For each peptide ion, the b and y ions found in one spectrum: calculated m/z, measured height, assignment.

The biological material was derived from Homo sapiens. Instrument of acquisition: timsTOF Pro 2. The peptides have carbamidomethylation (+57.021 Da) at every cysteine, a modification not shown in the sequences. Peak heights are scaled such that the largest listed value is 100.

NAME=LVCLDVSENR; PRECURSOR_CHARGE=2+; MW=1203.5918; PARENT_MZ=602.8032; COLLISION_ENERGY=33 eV
peak  M/Z  Rel. Int.  annotation
1  213.160  39  b(2)
2  373.190  25  b(3)
3  418.204  24  y(3)
4  486.274  44  b(4)
5  505.237  30  y(4)
6  604.305  57  y(5)
7  700.370  32  b(6)
8  719.332  77  y(6)
9  832.416  32  y(7)
10  992.447  100  y(8)
11  1091.515  17  y(9)

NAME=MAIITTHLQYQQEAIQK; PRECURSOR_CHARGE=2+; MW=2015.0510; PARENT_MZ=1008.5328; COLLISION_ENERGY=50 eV
peak  M/Z  Rel. Int.  annotation
1  316.169  21  b(3)
2  429.253  97  b(4)
3  588.335  100  y(5)
4  716.394  62  y(6)
5  881.491  61  b(8)
6  1007.516  39  y(8)
7  1009.550  50  b(9)
8  1135.574  30  y(9)
9  1172.613  29  b(10)

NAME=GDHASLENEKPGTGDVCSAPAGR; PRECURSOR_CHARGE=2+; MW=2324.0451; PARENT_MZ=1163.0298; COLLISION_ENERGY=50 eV
peak  M/Z  Rel. Int.  annotation
1  710.310  76  b(7)
2  718.330  71  y(7)
3  817.398  85  y(8)
4  824.353  46  b(8)
5  953.396  39  b(9)
6  1081.491  100  b(10)
7  1178.544  40  b(11)
8  1244.569  39  y(13)

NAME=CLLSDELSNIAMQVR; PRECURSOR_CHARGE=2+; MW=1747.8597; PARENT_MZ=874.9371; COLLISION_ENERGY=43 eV
peak  M/Z  Rel. Int.  annotation
1  274.122  66  b(2)
2  387.206  86  b(3)
3  402.246  73  y(3)
4  474.238  90  b(4)
5  533.286  64  y(4)
6  604.324  88  y(5)
7  717.408  94  y(6)
8  718.308  100  b(6)
9  831.392  83  b(7)
10  918.483  99  y(8)
11  1031.567  99  y(9)
12  1145.551  99  b(10)
13  1160.609  51  y(10)
14  1362.668  59  y(12)

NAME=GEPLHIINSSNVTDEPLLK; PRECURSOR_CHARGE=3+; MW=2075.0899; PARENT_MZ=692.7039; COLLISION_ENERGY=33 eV
peak  M/Z  Rel. Int.  annotation
1  397.208  80  b(4)
2  470.334  22  y(4)
3  481.259  33  b(9) 2+
4  534.267  38  b(5)
5  599.376  39  y(5)
6  647.351  18  b(6)
7  714.403  53  y(6)
8  760.435  34  b(7)
9  815.451  100  y(7)
10  874.478  37  b(8)
11  914.519  38  y(8)
12  945.520  56  y(17) 2+
13  961.510  43  b(9)
14  1028.562  31  y(9)
15  1048.542  18  b(10)
16  1115.594  30  y(10)
17  1162.585  17  b(11)

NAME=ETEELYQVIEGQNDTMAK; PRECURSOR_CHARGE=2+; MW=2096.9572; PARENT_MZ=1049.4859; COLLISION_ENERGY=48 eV
peak  M/Z  Rel. Int.  annotation
1  450.238  11  y(4)
2  489.183  100  b(4)
3  602.267  37  b(5)
4  765.330  26  b(6)
5  807.367  56  y(7)
6  864.388  21  y(8)
7  893.389  46  b(7)
8  992.457  32  b(8)
9  1105.541  25  b(9)
10  1106.515  31  y(10)
11  1205.583  39  y(11)
12  1234.584  26  b(10)
13  1609.789  20  y(14)